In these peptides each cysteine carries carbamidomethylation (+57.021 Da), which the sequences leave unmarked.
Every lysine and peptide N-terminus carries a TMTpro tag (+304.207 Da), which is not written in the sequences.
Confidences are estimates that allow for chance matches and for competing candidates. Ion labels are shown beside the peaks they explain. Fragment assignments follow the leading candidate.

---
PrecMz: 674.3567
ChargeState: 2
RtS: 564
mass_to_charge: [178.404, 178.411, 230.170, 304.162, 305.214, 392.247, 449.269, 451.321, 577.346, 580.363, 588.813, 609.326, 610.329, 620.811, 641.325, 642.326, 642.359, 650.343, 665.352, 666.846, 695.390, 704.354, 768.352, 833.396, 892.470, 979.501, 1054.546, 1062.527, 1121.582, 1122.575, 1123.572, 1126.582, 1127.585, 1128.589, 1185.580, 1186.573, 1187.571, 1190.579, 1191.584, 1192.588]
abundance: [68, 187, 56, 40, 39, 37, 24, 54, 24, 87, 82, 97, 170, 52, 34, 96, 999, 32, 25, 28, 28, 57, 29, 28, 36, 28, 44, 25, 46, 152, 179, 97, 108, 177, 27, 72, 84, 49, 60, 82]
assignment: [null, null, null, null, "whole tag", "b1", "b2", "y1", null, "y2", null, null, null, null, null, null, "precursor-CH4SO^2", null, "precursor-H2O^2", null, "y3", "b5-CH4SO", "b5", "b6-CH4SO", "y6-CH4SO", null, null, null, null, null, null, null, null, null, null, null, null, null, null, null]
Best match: SGGM[Oxidation]DEK (confidence 0.90)
Monoisotopic mass: 1346.6997 Da
Share of listed intensity explained: 40%
Protein's organism: Homo sapiens
Order not fixed by the main ion series: G3-M4

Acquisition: Source organism: Homo sapiens. Experimental condition: strain: HCT116; material: cell lysate; extract: soluble fraction after 48-58 °C heat gradient; multiplexed treatments: water control, O-acetyl-ADP-ribose, ADP-ribose, nicotinamide, NAD, AMP (1 mM each). Peptides were produced with trypsin as the protease. The fragmentation method was HCD, and the measurements were made on Orbitrap Fusion Lumos.